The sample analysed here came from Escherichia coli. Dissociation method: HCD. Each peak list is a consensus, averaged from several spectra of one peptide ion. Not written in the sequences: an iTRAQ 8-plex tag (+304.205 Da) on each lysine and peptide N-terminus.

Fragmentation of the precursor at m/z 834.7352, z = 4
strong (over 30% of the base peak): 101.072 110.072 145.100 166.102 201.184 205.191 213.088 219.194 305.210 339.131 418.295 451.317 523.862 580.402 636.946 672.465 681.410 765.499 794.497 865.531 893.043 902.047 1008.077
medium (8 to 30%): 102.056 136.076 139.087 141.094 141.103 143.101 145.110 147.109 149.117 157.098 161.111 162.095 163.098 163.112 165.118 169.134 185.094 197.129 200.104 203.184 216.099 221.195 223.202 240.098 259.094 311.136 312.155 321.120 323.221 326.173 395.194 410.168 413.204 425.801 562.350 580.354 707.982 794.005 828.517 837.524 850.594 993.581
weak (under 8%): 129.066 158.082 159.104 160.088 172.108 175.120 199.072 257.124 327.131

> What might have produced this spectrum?
IKPVILAADGSEPDLSQQALTEK
Est. probability: 0.99

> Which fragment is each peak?
y1 at 451.317 | y2 at 580.354 | y3 at 681.410 | y4 at 794.497 | y5 at 865.531 | y6 at 993.581 | b1 at 418.295 | b2 at 850.594 | b2 2+ at 425.801 | b4 2+ at 523.862 | b5 2+ at 580.402 | b6 2+ at 636.946 | b7 2+ at 672.465 | b8 2+ at 707.982 | b9 2+ at 765.499 | b10 2+ at 794.005 | b11 2+ at 837.524 | b12 2+ at 902.047 | b14 2+ at 1008.077 | y2-H2O at 562.350 | b11-H2O 2+ at 828.517 | b12-H2O 2+ at 893.043 | internal PV-CO at 169.134 | internal QA-CO at 172.108 | internal PD-CO at 185.094 | internal PV at 197.129 | internal QA at 200.104 | internal PD at 213.088 | internal SQ at 216.099 | internal QQ at 257.124 | internal PDL at 326.173 | internal PDLS at 413.204 | imm(Q) at 101.072 | imm(E) at 102.056 | tag ion at 305.210

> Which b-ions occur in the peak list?
b1, b2, b4, b5, b6, b7, b8, b9, b10, b11, b12 and b14.

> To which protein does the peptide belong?
Leucine--tRNA ligase (leuS, P07813), residues 356 to 378.